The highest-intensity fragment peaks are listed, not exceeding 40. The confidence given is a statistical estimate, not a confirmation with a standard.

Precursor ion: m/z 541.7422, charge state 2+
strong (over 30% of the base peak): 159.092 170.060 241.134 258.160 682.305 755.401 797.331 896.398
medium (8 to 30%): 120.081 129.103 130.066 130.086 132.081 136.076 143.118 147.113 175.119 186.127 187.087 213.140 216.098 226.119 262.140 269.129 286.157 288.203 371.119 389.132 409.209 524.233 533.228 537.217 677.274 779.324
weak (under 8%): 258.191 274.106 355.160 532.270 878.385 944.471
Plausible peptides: {"WVDGTDFDK": "very high, 99%"}
Modified residues: none
Elemental formula: C49H67N11O17
Intensity explained: 58%
Neutral mass: 1081.470 Da
Stretches of unproven order: G4-T5
Explained peaks: y1 at 147.113; y2 at 262.140; y3 at 409.209; y4 at 524.233; y6 at 682.305; y7 at 797.331; y8 at 896.398; b2 at 286.157; y1-H2O at 129.103; y1-NH3 at 130.086; y7-H2O at 779.324; y8-H2O at 878.385; a2 at 258.160; parent-NH3(2+) at 533.228; internal-DGT at 274.106; internal-DGTD at 389.132; imm. F at 120.081; imm. W at 159.092

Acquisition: Origin (species): Mus musculus. Enzyme used for proteolysis: trypsin. Spectra were acquired by HCD fragmentation; the instrument was Orbitrap Exploris 480.